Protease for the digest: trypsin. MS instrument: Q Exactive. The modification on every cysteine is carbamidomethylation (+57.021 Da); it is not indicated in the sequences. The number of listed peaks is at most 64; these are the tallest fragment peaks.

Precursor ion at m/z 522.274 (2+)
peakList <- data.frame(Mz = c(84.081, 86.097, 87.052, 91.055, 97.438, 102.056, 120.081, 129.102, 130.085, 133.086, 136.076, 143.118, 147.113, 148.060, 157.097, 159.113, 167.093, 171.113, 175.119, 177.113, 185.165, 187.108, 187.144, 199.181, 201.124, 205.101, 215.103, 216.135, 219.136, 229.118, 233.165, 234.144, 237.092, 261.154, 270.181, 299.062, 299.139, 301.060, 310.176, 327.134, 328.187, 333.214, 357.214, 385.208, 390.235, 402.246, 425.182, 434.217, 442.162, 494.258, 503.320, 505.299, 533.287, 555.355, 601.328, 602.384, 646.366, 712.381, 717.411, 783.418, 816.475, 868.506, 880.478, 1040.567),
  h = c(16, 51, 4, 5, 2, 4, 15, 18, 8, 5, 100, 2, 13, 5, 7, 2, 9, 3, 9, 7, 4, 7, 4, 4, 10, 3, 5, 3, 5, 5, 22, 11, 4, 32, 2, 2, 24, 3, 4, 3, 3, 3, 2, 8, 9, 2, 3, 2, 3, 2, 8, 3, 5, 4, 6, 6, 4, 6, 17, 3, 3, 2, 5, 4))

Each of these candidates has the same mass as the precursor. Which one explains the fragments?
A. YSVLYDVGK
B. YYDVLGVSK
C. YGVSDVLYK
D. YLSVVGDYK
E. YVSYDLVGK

B: YYDVLGVSK.

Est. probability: 99%
Identified fragments: 147.113 y1 | 234.144 y2 | 333.214 y3 | 390.235 y4 | 503.320 y5 | 602.384 y6 | 717.411 y7 | 880.478 y8 | 327.134 b2 | 442.162 b3 | 129.102 y1-H2O | 130.085 y1-NH3 | 216.135 y2-H2O | 187.108 y4-NH3²⁺ | 299.139 a2 | 143.118 int LG-CO | 157.097 int GV | 171.113 int LG | 215.103 int DV | 270.181 int VLG | 328.187 int DVL | 357.214 int LGVS | 385.208 int DVLG | 84.081 K-NH3 immonium | 86.097 L/I immonium | 136.076 Y immonium